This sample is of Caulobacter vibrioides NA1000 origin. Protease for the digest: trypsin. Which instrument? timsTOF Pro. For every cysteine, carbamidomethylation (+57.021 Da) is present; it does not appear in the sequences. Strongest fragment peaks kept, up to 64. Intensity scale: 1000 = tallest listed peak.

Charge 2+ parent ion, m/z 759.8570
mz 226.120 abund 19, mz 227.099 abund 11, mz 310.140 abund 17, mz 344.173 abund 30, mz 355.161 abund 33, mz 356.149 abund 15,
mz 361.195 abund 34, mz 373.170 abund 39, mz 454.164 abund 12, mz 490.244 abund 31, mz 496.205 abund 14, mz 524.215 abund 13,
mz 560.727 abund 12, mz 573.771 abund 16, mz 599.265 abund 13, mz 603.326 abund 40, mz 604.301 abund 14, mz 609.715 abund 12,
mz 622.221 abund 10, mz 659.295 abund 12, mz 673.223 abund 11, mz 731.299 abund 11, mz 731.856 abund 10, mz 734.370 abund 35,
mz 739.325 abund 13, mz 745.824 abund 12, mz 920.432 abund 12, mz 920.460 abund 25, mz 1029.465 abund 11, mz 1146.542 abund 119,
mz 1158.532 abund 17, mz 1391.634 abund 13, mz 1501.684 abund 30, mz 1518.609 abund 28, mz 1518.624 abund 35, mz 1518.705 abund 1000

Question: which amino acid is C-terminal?
Arginine (R).

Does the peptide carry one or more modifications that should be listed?
No, there is none to report.

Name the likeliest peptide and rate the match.
#1 KDEPEWMLEWR	99%

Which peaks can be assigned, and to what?
m/z 226.120: b2-18
m/z 227.099: b2-17
m/z 344.173: y2-17
m/z 355.161: b3-18
m/z 356.149: b3-17
m/z 361.195: y2
m/z 373.170: b3
m/z 490.244: y3
m/z 573.771: y8^2
m/z 599.265: b5
m/z 603.326: y4
m/z 734.370: y5
m/z 920.432: y6
m/z 1029.465: b8
m/z 1146.542: y8
m/z 1158.532: b9
m/z 1518.705: parent

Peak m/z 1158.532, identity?
m/z 1158.532 is labelled b9, which refers to the first 9 residues (KDEPEWMLE), charge 1+.